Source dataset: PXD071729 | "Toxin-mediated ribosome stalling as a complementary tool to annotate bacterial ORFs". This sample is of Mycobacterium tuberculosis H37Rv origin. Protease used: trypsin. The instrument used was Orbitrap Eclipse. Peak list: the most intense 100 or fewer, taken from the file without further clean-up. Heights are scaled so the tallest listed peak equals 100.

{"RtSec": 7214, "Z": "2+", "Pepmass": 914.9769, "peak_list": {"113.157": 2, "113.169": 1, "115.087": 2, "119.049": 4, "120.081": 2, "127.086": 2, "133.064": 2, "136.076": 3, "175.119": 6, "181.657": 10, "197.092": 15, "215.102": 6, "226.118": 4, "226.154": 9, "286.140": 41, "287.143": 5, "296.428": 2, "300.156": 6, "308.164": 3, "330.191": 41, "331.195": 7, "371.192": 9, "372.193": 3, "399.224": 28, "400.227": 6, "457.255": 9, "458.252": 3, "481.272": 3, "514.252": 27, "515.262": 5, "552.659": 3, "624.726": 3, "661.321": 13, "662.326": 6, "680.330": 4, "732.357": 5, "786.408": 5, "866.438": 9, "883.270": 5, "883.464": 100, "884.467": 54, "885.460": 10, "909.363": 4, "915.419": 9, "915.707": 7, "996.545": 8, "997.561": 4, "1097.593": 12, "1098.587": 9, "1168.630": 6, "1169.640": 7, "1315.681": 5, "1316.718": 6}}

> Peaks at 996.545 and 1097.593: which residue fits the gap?
Peak-to-peak difference 101.048; matches threonine (T), residue mass 101.048.

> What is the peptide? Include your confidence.
- (ac)-TAALDFATLPPEINSAR	99%

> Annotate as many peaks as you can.
ion	m/z
y8	883.464
y8 isotope	884.467
b3	286.140
b4	399.224
b5	514.252
b2-H2O	197.092
b6	661.321
y10	1097.593
internal-AALD	371.192
y8-NH3	866.438
y10 isotope	1098.587
y9	996.545
y11 isotope	1169.640
internal-ALD	300.156
y11	1168.630
b6 isotope	662.326
b4 isotope	400.227
b2	215.102
y1	175.119
b3 isotope	287.143
b7	732.357
y7	786.408
internal-AALD isotope	372.193
imm(F)	120.081

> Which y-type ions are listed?
y1, y7, y8, y9, y10 and y11.

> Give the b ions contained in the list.
b2, b3, b4, b5, b6 and b7.

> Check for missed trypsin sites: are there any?
None present.

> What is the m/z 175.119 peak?
The ion y1 accounts for m/z 175.119: the last residue (R), charge 1+.